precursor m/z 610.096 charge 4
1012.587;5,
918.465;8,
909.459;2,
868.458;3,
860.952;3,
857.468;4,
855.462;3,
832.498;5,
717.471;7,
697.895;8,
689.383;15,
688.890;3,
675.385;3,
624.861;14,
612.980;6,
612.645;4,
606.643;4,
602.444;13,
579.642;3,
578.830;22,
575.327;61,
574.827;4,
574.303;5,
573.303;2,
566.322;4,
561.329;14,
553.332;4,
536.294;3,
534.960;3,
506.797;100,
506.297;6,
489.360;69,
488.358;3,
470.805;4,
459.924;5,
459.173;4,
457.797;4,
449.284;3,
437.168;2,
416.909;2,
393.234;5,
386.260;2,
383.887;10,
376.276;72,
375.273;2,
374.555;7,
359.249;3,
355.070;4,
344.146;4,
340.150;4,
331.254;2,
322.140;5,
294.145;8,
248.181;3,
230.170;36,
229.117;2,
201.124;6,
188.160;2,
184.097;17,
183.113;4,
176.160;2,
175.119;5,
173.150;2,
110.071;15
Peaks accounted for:
- 506.797: b4++
- 376.276: y1+
- 489.360: y2+
- 575.327: b5++
- 230.170: tag ion
- 689.383: b7++
- 110.071: H immonium
- 624.861: b6++
- 602.444: y3+
- 383.887: b5+++
- 918.465: b10++
- 717.471: y4+
- 612.980: b10+++ 13C
- 201.124: internal VE-CO
- 393.234: b1+
- 1012.587: b4+
- 832.498: y5+
- 459.924: b7+++
- 574.303: b9+++
- 566.322: b5-H2O++
- 459.173: internal K(+100.02)DD
- 344.146: internal K(+100.02)D
- 612.645: b10+++
- 449.284: b3++
- 860.952: b9++
- 359.249: y1-NH3+
- 229.117: internal VE
- 909.459: b10-H2O++
- 416.909: b6+++
Likeliest peptide: (+229.16)-YFK(+229.16)DHVEK(+100.02)DDIIK(+229.16) [very likely]
Formula: C104[13C]12H180N21[15N]3O32; Calculated mass: 2436.3509 Da; Bond coverage: 11 of 12; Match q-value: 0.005; From protein: Kelch-like protein 41 (Klhl41, A2AUC9); Position in protein: 231-243; Organism: Mus musculus

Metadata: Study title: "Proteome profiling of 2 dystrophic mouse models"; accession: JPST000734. The sample under study is from Mus musculus. Conditions of this sample: strain: C57BL/6 background; material: tibialis anterior muscle; health: mixed: healthy and Duchenne muscular dystrophy models; time: 16 weeks of age; multiplexed genotypes: wild type, mdx, mdx52 (3 mice each); fraction: IEF fraction 48. Cleavage enzyme: trypsin. Instrument: Q Exactive, HCD.